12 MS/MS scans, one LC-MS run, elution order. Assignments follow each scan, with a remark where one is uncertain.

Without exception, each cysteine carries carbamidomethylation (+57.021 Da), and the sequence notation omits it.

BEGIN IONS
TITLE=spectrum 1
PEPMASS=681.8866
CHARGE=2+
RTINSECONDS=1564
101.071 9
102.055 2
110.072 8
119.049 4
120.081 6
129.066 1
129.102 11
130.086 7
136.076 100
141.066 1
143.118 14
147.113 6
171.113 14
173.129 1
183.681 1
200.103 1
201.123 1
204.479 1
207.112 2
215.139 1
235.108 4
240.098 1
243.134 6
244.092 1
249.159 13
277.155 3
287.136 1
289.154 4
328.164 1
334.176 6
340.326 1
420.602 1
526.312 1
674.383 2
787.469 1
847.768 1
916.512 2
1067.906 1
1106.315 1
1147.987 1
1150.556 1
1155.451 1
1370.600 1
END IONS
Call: VAYIELSAQQLK 0.90
Peak labels: {"136.076": "Imm-Y", "143.118": "a2+", "171.113": "b2+", "249.159": "int(YI-CO)", "129.102": "y1-H2O+", "101.071": "Imm-Q", "130.086": "y1-NH3+", "334.176": "b3+", "147.113": "y1+", "243.134": "int(IE)", "235.108": "int(AY)", "277.155": "int(YI)", "916.512": "y8+", "102.055": "Imm-E", "674.383": "y6+", "207.112": "int(AY-CO)", "201.123": "int(LS)", "200.103": "int(AQ)", "215.139": "int(IE-CO)", "173.129": "int(LS-CO)", "287.136": "int(SAQ)", "787.469": "y7+", "328.164": "int(AQQ)"}

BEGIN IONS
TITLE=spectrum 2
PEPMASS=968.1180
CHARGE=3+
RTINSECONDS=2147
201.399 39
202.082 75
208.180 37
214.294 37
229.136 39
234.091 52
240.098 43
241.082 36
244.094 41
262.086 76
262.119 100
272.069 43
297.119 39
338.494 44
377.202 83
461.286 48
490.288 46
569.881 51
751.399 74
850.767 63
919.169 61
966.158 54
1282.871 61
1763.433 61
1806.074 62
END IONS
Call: CTNDKWQEQGLNSENFTVFNLTEK 0.60 or something unlisted 0.40
Peak labels: {"377.202": "y3+", "262.086": "b2+", "751.399": "y6+", "234.091": "a2+", "490.288": "y4+"}

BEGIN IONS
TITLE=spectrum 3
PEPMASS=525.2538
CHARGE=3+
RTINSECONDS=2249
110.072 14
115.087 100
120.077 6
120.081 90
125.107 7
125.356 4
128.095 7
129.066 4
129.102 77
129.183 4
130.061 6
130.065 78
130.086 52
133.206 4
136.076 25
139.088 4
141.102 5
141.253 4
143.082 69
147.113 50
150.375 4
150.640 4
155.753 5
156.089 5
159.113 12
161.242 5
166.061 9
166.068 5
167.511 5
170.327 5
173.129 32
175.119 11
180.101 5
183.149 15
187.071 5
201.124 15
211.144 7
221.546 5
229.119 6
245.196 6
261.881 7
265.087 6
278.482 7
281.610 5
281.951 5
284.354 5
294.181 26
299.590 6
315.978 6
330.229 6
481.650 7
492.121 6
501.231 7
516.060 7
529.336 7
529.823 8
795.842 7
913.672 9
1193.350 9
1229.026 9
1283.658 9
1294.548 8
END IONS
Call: no reliable match

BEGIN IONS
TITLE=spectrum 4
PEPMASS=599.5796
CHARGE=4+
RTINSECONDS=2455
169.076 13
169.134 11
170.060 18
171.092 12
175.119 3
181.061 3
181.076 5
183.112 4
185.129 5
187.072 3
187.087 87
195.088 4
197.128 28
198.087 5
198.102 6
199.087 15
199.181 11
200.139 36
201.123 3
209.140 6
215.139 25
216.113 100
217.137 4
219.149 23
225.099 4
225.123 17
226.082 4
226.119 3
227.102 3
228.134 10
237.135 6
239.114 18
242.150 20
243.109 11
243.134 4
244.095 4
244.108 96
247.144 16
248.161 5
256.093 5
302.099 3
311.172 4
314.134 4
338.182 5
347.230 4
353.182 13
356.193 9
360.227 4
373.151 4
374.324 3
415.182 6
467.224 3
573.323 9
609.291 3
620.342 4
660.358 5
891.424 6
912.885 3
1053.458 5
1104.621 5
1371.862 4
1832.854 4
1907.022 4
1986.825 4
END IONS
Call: GWELQNIITHVQSLRPGAFTK 0.70 or something unlisted 0.30
Peak labels: {"216.113": "a2+", "244.108": "b2+", "225.123": "y4-NH3++", "356.193": "int(LQN)", "338.182": "int(THV)", "248.161": "y2+", "1104.621": "y10+", "620.342": "y6+", "373.151": "b3+", "226.119": "int(PGA)"}

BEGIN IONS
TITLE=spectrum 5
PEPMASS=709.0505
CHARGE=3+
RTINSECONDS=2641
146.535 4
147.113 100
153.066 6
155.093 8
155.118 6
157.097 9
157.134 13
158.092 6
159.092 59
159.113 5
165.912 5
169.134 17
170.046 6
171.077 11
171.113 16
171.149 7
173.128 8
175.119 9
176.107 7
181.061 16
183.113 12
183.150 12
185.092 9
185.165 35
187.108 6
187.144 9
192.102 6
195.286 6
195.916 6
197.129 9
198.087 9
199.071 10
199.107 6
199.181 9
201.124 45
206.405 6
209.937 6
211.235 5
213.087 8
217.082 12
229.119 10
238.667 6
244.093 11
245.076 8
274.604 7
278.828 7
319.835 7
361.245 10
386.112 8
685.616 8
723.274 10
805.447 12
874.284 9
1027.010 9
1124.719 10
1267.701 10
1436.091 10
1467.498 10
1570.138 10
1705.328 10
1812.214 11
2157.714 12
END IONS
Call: no peptide assigned

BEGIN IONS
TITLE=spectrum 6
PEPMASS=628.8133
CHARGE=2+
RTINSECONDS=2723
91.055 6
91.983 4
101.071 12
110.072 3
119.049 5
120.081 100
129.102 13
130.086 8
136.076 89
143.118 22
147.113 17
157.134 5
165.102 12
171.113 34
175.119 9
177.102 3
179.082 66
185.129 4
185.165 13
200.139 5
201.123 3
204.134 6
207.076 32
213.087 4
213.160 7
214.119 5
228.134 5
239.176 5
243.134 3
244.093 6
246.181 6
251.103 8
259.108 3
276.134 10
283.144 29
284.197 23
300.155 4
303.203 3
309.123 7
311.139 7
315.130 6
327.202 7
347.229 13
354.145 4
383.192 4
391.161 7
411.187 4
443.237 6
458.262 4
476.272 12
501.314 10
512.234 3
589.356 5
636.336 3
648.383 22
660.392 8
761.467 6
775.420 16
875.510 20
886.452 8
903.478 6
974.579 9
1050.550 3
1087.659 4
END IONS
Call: none found
Seems to contain ions of: AVLVNIFGGIVR [z=2] - b2+ 171.113, y1+ 175.119, b3+ 284.197, y5+ 501.314, y6+ 648.383, y7+ 761.467, y8+ 875.510, y9+ 974.579, y10+ 1087.659

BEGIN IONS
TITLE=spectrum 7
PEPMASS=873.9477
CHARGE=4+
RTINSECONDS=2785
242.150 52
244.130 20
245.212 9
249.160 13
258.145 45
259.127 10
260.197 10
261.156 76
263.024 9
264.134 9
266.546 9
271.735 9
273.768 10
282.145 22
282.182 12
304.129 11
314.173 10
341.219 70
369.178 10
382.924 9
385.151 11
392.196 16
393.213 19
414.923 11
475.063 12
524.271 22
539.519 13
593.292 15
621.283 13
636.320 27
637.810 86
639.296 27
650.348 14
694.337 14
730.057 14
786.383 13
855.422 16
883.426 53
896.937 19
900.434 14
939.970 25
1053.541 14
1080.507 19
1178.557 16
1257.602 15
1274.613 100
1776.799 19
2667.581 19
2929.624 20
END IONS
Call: no reliable match

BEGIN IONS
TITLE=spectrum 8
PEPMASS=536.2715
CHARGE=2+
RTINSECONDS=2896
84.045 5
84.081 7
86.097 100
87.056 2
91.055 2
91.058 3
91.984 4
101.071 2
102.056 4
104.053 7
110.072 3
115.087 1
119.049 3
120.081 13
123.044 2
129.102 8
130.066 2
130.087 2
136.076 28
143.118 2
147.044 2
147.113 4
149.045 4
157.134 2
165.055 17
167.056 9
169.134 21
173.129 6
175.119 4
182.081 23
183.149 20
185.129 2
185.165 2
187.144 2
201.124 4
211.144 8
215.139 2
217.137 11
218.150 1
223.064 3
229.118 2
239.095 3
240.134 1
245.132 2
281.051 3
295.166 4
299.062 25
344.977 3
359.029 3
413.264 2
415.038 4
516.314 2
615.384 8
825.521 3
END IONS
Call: not identified

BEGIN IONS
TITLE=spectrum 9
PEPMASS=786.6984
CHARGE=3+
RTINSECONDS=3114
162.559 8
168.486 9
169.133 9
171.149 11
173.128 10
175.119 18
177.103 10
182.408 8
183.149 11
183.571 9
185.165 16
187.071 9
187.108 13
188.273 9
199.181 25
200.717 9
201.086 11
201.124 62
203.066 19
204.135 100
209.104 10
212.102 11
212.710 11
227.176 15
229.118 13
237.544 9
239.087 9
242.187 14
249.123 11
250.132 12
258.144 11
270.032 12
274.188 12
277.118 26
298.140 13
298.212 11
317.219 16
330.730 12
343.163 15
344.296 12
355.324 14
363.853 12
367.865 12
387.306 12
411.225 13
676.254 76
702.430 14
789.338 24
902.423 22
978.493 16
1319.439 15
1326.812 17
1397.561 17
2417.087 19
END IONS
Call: SRSDDDLLSDFEGFDLNDLKG 0.90
Peak labels: {"204.135": "y2+", "676.254": "b6+", "789.338": "b7+", "902.423": "b8+", "978.493": "y9+", "317.219": "y3+", "343.163": "int(DLN)", "187.108": "y2-NH3+"}

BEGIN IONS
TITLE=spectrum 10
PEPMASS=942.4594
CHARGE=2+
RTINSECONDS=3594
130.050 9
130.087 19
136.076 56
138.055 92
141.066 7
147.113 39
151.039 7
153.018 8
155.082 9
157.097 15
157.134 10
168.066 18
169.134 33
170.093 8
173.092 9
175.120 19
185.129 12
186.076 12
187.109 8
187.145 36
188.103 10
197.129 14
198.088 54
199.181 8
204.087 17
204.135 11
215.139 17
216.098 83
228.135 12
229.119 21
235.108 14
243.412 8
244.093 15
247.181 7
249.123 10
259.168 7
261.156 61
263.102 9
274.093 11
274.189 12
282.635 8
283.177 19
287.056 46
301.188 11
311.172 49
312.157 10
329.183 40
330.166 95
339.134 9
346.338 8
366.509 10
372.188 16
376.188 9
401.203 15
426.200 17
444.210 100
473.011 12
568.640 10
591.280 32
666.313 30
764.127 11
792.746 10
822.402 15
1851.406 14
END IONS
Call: not identified

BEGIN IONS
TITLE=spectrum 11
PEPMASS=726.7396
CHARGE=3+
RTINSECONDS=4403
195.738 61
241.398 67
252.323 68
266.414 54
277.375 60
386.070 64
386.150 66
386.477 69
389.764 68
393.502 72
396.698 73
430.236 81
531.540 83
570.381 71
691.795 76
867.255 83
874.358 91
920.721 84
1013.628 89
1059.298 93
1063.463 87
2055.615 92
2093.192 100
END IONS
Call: no peptide assigned

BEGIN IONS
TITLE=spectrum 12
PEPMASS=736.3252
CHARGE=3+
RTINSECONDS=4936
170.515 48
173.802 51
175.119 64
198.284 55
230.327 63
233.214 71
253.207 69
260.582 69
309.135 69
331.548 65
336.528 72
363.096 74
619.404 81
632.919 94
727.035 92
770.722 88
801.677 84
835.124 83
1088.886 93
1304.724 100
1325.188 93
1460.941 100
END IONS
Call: not identified

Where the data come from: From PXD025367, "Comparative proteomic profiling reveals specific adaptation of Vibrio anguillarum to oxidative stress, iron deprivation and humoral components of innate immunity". The biological material was derived from Vibrio anguillarum. The protease used was trypsin. Measured on Q Exactive (HCD).